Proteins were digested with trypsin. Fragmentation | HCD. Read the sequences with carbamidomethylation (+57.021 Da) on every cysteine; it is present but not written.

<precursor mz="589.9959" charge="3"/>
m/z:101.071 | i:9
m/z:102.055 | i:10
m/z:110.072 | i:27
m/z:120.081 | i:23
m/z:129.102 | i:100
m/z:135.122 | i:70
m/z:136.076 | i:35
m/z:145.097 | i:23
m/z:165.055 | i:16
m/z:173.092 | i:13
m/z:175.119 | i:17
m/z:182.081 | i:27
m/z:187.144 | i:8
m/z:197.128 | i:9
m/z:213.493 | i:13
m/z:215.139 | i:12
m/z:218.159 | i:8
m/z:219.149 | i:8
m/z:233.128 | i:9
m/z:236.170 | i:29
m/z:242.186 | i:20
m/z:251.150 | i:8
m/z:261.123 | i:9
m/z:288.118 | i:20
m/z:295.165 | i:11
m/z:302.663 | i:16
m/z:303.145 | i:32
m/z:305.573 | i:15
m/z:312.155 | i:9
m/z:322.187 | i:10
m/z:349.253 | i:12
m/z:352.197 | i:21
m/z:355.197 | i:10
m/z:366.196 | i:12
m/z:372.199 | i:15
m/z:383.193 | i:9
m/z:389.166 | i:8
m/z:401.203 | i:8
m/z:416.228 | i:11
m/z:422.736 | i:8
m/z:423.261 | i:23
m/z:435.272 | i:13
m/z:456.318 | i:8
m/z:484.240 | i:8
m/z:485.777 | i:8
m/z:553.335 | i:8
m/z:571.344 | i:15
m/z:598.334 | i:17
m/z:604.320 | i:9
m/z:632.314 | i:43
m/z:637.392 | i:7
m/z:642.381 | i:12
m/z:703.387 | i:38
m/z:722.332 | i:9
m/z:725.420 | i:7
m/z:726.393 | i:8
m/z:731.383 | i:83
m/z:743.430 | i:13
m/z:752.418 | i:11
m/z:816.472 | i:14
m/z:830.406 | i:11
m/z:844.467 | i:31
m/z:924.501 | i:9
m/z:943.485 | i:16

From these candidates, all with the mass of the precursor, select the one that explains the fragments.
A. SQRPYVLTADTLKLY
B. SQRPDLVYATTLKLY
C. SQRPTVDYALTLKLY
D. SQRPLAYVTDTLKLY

Best fit: A
Matched b and y ions stand at 12 for A, 5 for B, 5 for C and 6 for D.

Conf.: 99%
Fragment assignments: {"731.383": "b6", "632.314": "b5", "703.387": "a6", "136.076": "immonium Y", "844.467": "b7", "182.081": "y1", "423.261": "y3", "288.118": "internal TAD", "372.199": "b3", "816.472": "a7", "366.196": "b6++", "752.418": "y6", "295.165": "y2", "924.501": "y8", "604.320": "a5", "101.071": "immonium Q", "401.203": "internal LTAD", "422.736": "b7++", "389.166": "internal TADT", "456.318": "internal TLKL", "637.392": "y5"}